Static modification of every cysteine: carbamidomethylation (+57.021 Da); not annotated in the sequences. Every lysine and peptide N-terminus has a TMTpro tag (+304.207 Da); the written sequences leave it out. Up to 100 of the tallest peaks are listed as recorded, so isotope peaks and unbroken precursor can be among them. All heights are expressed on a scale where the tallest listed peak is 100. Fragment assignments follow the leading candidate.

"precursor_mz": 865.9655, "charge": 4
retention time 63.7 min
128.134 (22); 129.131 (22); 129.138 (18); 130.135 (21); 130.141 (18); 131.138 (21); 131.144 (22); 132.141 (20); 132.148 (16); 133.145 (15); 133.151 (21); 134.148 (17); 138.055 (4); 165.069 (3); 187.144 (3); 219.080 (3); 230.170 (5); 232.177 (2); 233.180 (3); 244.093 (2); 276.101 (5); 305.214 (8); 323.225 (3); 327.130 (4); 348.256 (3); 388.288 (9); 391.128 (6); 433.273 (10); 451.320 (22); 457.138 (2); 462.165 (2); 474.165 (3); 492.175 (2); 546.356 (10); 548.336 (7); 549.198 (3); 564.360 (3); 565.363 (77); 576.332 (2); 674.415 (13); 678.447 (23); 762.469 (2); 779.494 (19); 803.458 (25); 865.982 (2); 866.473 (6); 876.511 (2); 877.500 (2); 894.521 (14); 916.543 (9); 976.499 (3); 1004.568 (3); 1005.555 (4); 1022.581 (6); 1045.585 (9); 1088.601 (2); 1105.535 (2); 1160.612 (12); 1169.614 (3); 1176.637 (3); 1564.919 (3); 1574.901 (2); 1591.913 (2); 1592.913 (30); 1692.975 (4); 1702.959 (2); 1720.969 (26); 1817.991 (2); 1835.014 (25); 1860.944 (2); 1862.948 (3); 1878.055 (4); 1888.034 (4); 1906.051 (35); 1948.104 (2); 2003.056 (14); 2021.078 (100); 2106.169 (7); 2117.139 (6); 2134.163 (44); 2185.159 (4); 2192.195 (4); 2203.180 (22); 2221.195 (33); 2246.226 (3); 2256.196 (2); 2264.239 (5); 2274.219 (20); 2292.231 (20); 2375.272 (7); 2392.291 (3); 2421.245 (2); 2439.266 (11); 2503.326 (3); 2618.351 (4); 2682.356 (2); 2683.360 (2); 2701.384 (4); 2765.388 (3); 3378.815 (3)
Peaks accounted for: 451.320 is y1 +K, 565.363 is y2 +N, 678.447 is y3 +I, 779.494 is y4 +T, 894.521 is y5 +D, 1022.581 is y6 +Q, 1169.614 is y7 +M(ox), 433.273 is b1 +Q, 546.356 is b2 +L, 674.415 is b3 +Q, 803.458 is b4 +E, 916.543 is b5 +L, 1045.585 is b6 +E, 1160.612 is b7 +D, 1592.913 is b8 +K, 1720.969 is b9 +Q, 1835.014 is b10 +N, 1906.051 is b11 +A, 2021.078 is b12 +D, 2134.163 is b13 +I, 2221.195 is b14 +S, 2292.231 is b15 +A, 2439.266 is b16 +M(ox), 2682.356 is b18 +QD, 548.336 is y2-NH3, 762.469 is y4-NH3, 876.511 is y5-H2O, 877.500 is y5-NH3, 1004.568 is y6-H2O, 1005.555 is y6-NH3, 1574.901 is b8-H2O, 1702.959 is b9-H2O, 1817.991 is b10-NH3, 1888.034 is b11-H2O, 2003.056 is b12-H2O, 2117.139 is b13-NH3, 2203.180 is b14-H2O, 2274.219 is b15-H2O, 2375.272 is b16-CH4SO, 2421.245 is b16-H2O, 2503.326 is b17-CH4SO, 2618.351 is b18-CH4SO, 2765.388 is b19-H2O, 1564.919 is a8, 1692.975 is a9, 1878.055 is a11, 2106.169 is a13, 2264.239 is a15, 219.080 is internal AM(ox), 244.093 is internal QD, 276.101 is internal M(ox)Q, 391.128 is internal M(ox)QD, 462.165 is internal AM(ox)QD, 492.175 is internal M(ox)QDT, 305.214 is tag ion, 128.134 is tag reporter, 129.131 is tag reporter, 129.138 is tag reporter, 130.135 is tag reporter, 130.141 is tag reporter, 131.138 is tag reporter, 131.144 is tag reporter, 132.141 is tag reporter, 132.148 is tag reporter, 133.145 is tag reporter, 133.151 is tag reporter, 134.148 is tag reporter, 2683.360 is b18 M+1
Leading candidate: QLQELEDKQNADISAM(ox)QDTINK
Reliability: 0.99
Competing matches: none close
PTMs: oxidation on M16; Calculated mass: 3459.8337 Da; Mass error: -0.2 ppm; Explained intensity: 90%; Backbone bonds with an ion: 21 of 21; Organism: Rattus norvegicus; Measured neutral mass: 3459.833 Da

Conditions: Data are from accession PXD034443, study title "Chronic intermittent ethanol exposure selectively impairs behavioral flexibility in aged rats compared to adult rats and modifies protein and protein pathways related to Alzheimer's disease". The sample is from Rattus norvegicus. Conditions of this sample: material: hippocampus; time: aged (70 weeks old at start); tmt mix: ethanol gavage and water gavage rats; fraction: 19. enzyme=trypsin. Instrument for these spectra: Q Exactive HF.